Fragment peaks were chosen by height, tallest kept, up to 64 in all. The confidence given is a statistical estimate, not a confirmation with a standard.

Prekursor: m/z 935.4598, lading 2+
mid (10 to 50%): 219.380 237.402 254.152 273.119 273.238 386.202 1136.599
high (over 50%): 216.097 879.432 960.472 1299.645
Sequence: NTGLYANGVTPAYGNVMK (90%)
Chemical formula: C82H128N22O26S; Monoisotopic mass: 1868.9091 Da; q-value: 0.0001; Protein: Glycine betaine transmethylase (gbt, Q9HZC6); Residues: 303-320; Organism: Pseudomonas aeruginosa; Residues the ladder does not order: N1-T2, Y5-T10, P11-K18
Fragment assignments:
879.432	y8
216.097	b2
273.119	b3
386.202	b4

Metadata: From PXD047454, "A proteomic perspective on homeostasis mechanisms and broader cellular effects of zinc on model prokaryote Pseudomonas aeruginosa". The sample analysed here came from Pseudomonas aeruginosa PAO1. Conditions of this sample: material: cells; medium: M9 minimal medium; time: 16 h (mid-log phase). Proteins were proteolysed with trypsin. Tandem mass spectra were obtained on Q Exactive.